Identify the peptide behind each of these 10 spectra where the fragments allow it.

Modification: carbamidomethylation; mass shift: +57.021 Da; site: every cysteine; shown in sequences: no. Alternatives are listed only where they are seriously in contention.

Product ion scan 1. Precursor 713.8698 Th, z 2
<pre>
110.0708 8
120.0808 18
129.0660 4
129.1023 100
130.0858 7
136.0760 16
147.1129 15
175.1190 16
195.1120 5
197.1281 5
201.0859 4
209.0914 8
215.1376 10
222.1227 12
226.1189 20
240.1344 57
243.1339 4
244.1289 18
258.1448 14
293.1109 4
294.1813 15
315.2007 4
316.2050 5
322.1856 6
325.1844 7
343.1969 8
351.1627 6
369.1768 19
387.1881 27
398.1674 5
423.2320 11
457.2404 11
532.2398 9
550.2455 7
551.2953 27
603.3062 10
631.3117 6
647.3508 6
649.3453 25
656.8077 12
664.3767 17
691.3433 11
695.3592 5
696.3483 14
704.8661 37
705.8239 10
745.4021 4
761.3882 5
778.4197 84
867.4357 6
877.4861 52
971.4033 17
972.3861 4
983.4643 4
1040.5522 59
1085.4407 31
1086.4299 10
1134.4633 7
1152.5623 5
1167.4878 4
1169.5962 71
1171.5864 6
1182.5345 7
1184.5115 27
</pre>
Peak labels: y1 +R at 175.1190 | y2 +F at 322.1856 | y3 +T at 423.2320 | y4 +Q at 551.2953 | y5 +I at 664.3767 | y6 +N at 778.4197 | y7 +V at 877.4861 | y8 +Y at 1040.5522 | y9 +E at 1169.5962 | y10²⁺ +K at 649.3453 | b2 +EK at 258.1448 | b3 +E at 387.1881 | b4 +Y at 550.2455 | y5-NH3 at 647.3508 | y6-NH3 at 761.3882 | y9-NH3 at 1152.5623 | b2-H2O at 240.1344 | b3-H2O at 369.1768 | b4-H2O at 532.2398 | b5-H2O at 631.3117 | parent-H2O²⁺ at 704.8661 | internal-EY at 293.1109 | internal-IQT-H2O at 325.1844 | internal-IQT at 343.1969 | internal-NIQT at 457.2404 | imm(F) at 120.0808 | imm(Y) at 136.0760
Best match: EKEYVNIQTFR (very strong)
Calculated mass: 1425.7252 Da
Matched intensity: 58%
Cleavages seen: 10 of 10
Observed mass: 1425.725 Da
Residues whose order the peaks leave open: none

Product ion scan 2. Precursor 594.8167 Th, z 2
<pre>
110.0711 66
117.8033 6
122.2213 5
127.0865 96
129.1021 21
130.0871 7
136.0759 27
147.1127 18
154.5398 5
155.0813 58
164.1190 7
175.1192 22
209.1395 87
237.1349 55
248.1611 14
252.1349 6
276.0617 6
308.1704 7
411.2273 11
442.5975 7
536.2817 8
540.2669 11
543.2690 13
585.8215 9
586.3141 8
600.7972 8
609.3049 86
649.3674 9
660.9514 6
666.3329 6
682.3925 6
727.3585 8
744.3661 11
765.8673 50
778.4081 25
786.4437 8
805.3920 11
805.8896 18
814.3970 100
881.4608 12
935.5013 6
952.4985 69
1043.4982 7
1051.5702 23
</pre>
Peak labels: y1 +K at 147.1127 | y2 +T at 248.1611 | y3 +Y at 411.2273 | y4 +E at 540.2669 | y7 +EVL at 881.4608 | y8 +A at 952.4985 | y9 +V at 1051.5702 | b2 +HV at 237.1349 | b3 +A at 308.1704 | b5 +EV at 536.2817 | b6 +L at 649.3674 | b7 +E at 778.4081 | y1-H2O at 129.1021 | y1-NH3 at 130.0871 | a2 at 209.1395 | imm(H) at 110.0711 | imm(Y) at 136.0759
Best match: HVAEVLEYTK (very strong)
Calculated mass: 1187.6186 Da
Matched intensity: 45%
Cleavages seen: 8 of 9
Observed mass: 1187.619 Da
Residues whose order the peaks leave open: E4-V5

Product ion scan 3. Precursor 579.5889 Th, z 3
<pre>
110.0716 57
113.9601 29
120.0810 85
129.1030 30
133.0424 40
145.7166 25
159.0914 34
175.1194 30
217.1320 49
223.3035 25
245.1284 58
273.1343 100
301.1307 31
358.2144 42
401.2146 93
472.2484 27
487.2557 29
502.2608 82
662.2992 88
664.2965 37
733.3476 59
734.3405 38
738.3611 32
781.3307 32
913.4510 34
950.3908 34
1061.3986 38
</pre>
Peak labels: y1 +R at 175.1194 | y3 +PE at 401.2146 | y4 +T at 502.2608 | y5 +C at 662.2992 | y8 +GCA at 950.3908 | b2 +NW at 301.1307 | y9-H2O at 1061.3986 | a2 at 273.1343 | internal-PF-CO at 217.1320 | internal-PF at 245.1284 | internal-PFL at 358.2144 | internal-PFLE at 487.2557 | imm(F) at 120.0810 | imm(C(cam)) at 133.0424 | imm(W) at 159.0914
Best match: NWPFLEGCACTPER (strong)
Calculated mass: 1735.7447 Da
Matched intensity: 66%
Cleavages seen: 6 of 13
Observed mass: 1735.745 Da
Residues whose order the peaks leave open: N1-W2, P3-E6, G7-A9, P12-E13

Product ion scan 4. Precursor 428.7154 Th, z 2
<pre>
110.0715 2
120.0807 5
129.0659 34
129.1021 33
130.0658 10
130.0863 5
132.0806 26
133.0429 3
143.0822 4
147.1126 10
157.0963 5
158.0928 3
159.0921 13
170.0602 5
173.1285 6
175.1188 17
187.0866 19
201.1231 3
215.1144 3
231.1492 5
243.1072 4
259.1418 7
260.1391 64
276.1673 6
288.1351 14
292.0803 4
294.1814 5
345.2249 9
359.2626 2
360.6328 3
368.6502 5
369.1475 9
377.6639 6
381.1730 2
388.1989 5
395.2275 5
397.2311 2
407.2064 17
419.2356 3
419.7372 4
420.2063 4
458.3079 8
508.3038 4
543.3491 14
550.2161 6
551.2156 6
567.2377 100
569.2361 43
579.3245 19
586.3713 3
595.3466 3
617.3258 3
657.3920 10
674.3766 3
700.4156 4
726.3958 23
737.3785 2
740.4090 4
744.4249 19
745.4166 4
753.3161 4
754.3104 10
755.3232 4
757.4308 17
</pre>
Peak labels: y1 +K at 147.1126 | y2 +F at 294.1814 | y3 +T at 395.2275 | y5 +SL at 595.3466 | y1-H2O at 129.1021 | y1-NH3 at 130.0863 | parent-NH3²⁺ at 420.2063 | imm(F) at 120.0807
Best match: M(ox)NSLTFK (strong)
Calculated mass: 855.4160 Da
Matched intensity: 10%
Cleavages seen: 4 of 6
Observed mass: 855.416 Da
Residues whose order the peaks leave open: M1-N2, S3-L4

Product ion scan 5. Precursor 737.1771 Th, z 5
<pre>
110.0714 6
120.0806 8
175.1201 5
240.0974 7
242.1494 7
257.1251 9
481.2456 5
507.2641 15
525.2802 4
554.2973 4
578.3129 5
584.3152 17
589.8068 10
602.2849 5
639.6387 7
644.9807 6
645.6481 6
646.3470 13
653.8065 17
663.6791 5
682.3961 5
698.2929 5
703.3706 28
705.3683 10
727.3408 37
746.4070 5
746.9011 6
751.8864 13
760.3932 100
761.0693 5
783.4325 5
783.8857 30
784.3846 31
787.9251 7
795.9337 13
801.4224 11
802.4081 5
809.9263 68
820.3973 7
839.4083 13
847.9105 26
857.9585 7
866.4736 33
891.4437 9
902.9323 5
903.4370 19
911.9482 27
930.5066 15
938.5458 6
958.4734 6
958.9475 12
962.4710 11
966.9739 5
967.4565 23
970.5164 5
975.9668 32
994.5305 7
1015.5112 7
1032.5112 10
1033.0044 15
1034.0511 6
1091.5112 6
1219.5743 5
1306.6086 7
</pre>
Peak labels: y1 +R at 175.1201 | y5 at 705.3683 | y6 +D at 820.3973 | y7 +A at 891.4437 | y8 +A at 962.4710 | y9 +E at 1091.5112 | y10 +Q at 1219.5743 | y11 +S at 1306.6086 | y11²⁺ at 653.8065 | y12²⁺ +F at 727.3408 | y13²⁺ +L at 783.8857 | y14²⁺ +Q at 847.9105 | y15²⁺ +Q at 911.9482 | y16²⁺ +Q at 975.9668 | y17²⁺ +L at 1032.5112 | b8 at 970.5164 | b9²⁺ +H at 554.2973 | b10²⁺ +A at 589.8068 | b11²⁺ +L at 646.3470 | b12²⁺ +N at 703.3706 | b13²⁺ +N at 760.3932 | b13³⁺ at 507.2641 | b14²⁺ +V at 809.9263 | b15²⁺ +L at 866.4736 | b16²⁺ +Q at 930.5066 | b17²⁺ +Q at 994.5305 | y14-NH3²⁺ at 839.4083 | y15-H2O²⁺ at 902.9323 | y15-NH3²⁺ at 903.4370 | y16-H2O²⁺ at 966.9739 | y16-NH3²⁺ at 967.4565 | b13-NH3²⁺ at 751.8864 | b14-NH3²⁺ at 801.4224 | b15-NH3²⁺ at 857.9585 | internal-LQ at 242.1494 | internal-QQ at 257.1251 | imm(H) at 110.0714 | imm(F) at 120.0806 | y13²⁺ 13C at 784.3846 | y17²⁺ 13C at 1033.0044
Best match: QRLELCAVHALNNVLQQQLFSQEAADEICKR (very strong)
Calculated mass: 3680.8515 Da
Matched intensity: 82%
Cleavages seen: 20 of 30
Observed mass: 3680.849 Da
Residues whose order the peaks leave open: Q1-V8, E27-K30

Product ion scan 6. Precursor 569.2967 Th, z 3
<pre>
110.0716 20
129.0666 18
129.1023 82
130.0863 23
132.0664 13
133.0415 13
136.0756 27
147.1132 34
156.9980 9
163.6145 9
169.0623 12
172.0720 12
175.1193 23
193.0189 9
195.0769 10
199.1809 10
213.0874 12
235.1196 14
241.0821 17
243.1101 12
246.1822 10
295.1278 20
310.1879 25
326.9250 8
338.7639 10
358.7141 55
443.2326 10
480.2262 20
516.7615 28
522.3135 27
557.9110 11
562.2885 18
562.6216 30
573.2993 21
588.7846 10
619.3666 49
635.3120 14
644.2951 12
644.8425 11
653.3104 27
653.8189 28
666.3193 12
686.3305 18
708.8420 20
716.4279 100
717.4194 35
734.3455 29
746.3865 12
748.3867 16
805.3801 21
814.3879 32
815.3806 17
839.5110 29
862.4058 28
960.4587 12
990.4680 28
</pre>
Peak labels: y1 +R at 175.1193 | y4 +PLH at 522.3135 | y5 +P at 619.3666 | y5²⁺ at 310.1879 | y6 +P at 716.4279 | y6²⁺ at 358.7141 | b2 +HP at 235.1196 | b7 at 734.3455 | b8 +A at 805.3801 | b9 +G at 862.4058 | b10 +Q at 990.4680 | imm(H) at 110.0716
Best match: HPGLDVDAGQPPPLHR (very strong)
Calculated mass: 1704.8696 Da
Matched intensity: 34%
Cleavages seen: 8 of 15
Observed mass: 1704.868 Da
Residues whose order the peaks leave open: H1-P2, G3-D7, P13-H15

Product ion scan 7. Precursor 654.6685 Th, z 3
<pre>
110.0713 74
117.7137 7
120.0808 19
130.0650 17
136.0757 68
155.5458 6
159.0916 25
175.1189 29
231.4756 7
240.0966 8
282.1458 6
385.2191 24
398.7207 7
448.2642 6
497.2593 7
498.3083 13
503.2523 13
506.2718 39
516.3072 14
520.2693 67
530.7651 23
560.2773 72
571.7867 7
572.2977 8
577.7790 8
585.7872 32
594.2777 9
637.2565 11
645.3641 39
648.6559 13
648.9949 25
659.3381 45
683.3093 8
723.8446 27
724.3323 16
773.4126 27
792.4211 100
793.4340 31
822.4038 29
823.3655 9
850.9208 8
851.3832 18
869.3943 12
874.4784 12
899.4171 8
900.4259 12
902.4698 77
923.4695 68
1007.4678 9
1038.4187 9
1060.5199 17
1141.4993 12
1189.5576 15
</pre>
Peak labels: y1 +R at 175.1189 | y4 +VLE at 516.3072 | y6 +FE at 792.4211 | y7 +M at 923.4695 | y8 +H at 1060.5199 | y8²⁺ at 530.7651 | y9 +E at 1189.5576 | b3 +RLD at 385.2191 | b4 +L at 498.3083 | b5 +F at 645.3641 | b7 +QE at 902.4698 | b8²⁺ +H at 520.2693 | b9²⁺ +M at 585.7872 | b11²⁺ +FE at 723.8446 | y11-NH3²⁺ at 724.3323 | a7 at 874.4784 | parent-H2O³⁺ at 648.6559 | parent-NH3³⁺ at 648.9949 | imm(H) at 110.0713 | imm(F) at 120.0808
Best match: RLDLFQEHMFEVLER (very strong)
Calculated mass: 1960.9829 Da
Matched intensity: 55%
Cleavages seen: 9 of 14
Observed mass: 1960.984 Da
Residues whose order the peaks leave open: R1-D3, F10-E11, V12-E14

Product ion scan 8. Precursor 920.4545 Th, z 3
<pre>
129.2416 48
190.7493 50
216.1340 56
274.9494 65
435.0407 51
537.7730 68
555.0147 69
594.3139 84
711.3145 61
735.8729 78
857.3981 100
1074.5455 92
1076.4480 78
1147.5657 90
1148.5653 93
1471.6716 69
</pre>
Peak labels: y9 at 1074.5455 | y9²⁺ at 537.7730 | y10²⁺ +L at 594.3139 | y13²⁺ +PAD at 735.8729 | internal-PPQCLD at 711.3145
Best match: SYSKPPQCLDIPADLPLCHTVGYK (weak)
Observed mass: 2758.342 Da

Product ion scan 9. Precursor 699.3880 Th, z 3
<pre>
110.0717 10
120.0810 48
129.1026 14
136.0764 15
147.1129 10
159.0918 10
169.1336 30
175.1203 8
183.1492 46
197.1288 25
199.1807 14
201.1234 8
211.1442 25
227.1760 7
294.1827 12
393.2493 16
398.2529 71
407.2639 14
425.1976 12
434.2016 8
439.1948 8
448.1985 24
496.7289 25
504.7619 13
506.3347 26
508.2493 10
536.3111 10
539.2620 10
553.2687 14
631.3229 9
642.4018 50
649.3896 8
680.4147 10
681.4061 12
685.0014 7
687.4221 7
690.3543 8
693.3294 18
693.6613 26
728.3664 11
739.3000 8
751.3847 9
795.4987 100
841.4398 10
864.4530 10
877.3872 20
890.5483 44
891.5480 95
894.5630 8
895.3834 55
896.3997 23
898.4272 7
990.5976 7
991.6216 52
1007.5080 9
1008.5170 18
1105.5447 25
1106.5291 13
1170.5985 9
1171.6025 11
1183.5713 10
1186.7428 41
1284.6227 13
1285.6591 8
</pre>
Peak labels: y1 +K at 147.1129 | y7 at 795.4987 | y7²⁺ at 398.2529 | y8 +V at 894.5630 | y9 +P at 991.6216 | b6 at 739.3000 | b8 +GV at 895.3834 | b8²⁺ at 448.1985 | b9²⁺ +P at 496.7289 | b10²⁺ +I at 553.2687 | y1-H2O at 129.1026 | y12-NH3²⁺ at 642.4018 | b8-H2O at 877.3872 | b8-H2O²⁺ at 439.1948 | internal-VP-CO at 169.1336 | internal-PI-CO at 183.1492 | internal-VP at 197.1288 | internal-PI at 211.1442 | internal-PVP at 294.1827 | internal-VPIP at 407.2639 | internal-PPLEV at 536.3111 | internal-PPLEVL at 649.3896 | imm(H) at 110.0717 | imm(F) at 120.0810
Best match: EGMFHHGVPIPVPPLEVLK (strong)
Calculated mass: 2095.1289 Da
Matched intensity: 52%
Cleavages seen: 7 of 18
Observed mass: 2095.142 Da
Residues whose order the peaks leave open: E1-H6, G7-V8, P13-L18

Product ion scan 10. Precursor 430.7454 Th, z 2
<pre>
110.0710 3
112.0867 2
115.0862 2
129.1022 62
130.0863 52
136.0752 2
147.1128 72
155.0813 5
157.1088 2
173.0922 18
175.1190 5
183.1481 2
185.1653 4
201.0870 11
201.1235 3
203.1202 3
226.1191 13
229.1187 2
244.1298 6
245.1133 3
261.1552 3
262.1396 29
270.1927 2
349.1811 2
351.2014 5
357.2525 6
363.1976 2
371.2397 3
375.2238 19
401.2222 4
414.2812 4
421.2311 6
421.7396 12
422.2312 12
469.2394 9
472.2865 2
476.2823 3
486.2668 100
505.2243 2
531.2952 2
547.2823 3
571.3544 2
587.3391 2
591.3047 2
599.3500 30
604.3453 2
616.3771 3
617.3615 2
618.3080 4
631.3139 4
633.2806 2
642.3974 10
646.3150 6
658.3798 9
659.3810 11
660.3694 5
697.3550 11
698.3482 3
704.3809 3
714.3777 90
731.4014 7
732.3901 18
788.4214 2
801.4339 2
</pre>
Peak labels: y1 +K at 147.1128 | y2 +D at 262.1396 | y3 +L at 375.2238 | y6 +LTD at 704.3809 | b2 +RL at 270.1927 | b3 +T at 371.2397 | b4 +D at 486.2668 | b5 +L at 599.3500 | b6 +D at 714.3777 | y1-H2O at 129.1022 | y1-NH3 at 130.0863 | y2-H2O at 244.1298 | y2-NH3 at 245.1133 | b4-NH3 at 469.2394 | b6-NH3 at 697.3550 | b6-NH3²⁺ at 349.1811 | a5 at 571.3544 | parent-H2O²⁺ at 421.7396 | parent-NH3²⁺ at 422.2312 | internal-DL-CO at 201.1235 | internal-DL at 229.1187 | imm(R-NH3) at 112.0867
Best match: RLTDLDK (very strong)
Calculated mass: 859.4763 Da
Matched intensity: 72%
Cleavages seen: 6 of 6
Observed mass: 859.476 Da
Residues whose order the peaks leave open: none

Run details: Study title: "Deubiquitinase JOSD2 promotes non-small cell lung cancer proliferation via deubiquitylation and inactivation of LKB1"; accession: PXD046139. The origin of the sample is Homo sapiens. Proteolytic enzyme: trypsin. The instrument was Q Exactive Plus, and the fragmentation method was HCD.